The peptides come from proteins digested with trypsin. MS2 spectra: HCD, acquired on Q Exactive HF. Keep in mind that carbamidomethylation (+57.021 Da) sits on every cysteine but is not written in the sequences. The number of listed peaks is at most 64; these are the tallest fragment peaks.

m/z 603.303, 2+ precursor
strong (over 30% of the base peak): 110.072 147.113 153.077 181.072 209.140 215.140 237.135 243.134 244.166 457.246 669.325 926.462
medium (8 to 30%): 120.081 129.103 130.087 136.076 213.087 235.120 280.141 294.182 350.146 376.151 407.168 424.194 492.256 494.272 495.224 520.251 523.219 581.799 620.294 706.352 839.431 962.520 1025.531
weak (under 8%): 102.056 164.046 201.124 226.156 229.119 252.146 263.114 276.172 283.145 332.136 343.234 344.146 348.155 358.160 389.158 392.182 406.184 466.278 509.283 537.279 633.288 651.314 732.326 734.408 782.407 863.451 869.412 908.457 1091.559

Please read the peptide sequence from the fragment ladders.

Precursor at m/z 603.303 and 2+, hence neutral mass 1204.591 Da.

y ions in order from the C-terminus, measured from water plus a proton (19.018):
y1 147.113: +128.095 = K
y2 294.182: +147.069 = F
y3 457.246: +163.064 = Y
y5 669.325: +212.079 = tentatively D + P, order unknown
y6 782.407: +113.082 = L/I
y7 839.431: +57.024 = G
y8 926.462: +87.031 = S
y9 1025.531: +99.069 = V
Remaining mass between the last y ion and MH+: 180.07 = H with the terminal +43.01

b series, read from the N-terminus, starting from a proton (1.007):
b1 181.072: +180.065 = H with the terminal +43.01
b2 280.141: +99.069 = V
b4 424.194: +144.053 = tentatively G + S, order unknown
b5 537.279: +113.085 = L/I

The steps fix [Carbamyl]-HVSGL[gap 212.079]YFK, where a mass stands for residues that they leave open. Each L may be isoleucine.

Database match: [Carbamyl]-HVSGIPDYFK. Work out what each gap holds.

PD accounts for the 212.079 gap (calc. 212.080).
Peptide mass: 1204.588 Da (calculated).

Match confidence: 90%
Explained peaks: immonium H = 110.072, immonium F = 120.081, y1-H2O = 129.103, y1-NH3 = 130.087, immonium Y = 136.076, y1 = 147.113, a1 = 153.077, b1 = 181.072, internal PD = 213.087, a2 = 252.146, y2-H2O = 276.172, b2 = 280.141, y2 = 294.182, internal PDY = 376.151, b4-H2O = 406.184, b4 = 424.194, y3 = 457.246, a5 = 509.283, internal PDYF = 523.219, b5 = 537.279, y5-H2O = 651.314, y5 = 669.325, y6 = 782.407, y7 = 839.431, y8-H2O = 908.457, y8 = 926.462, y9 = 1025.531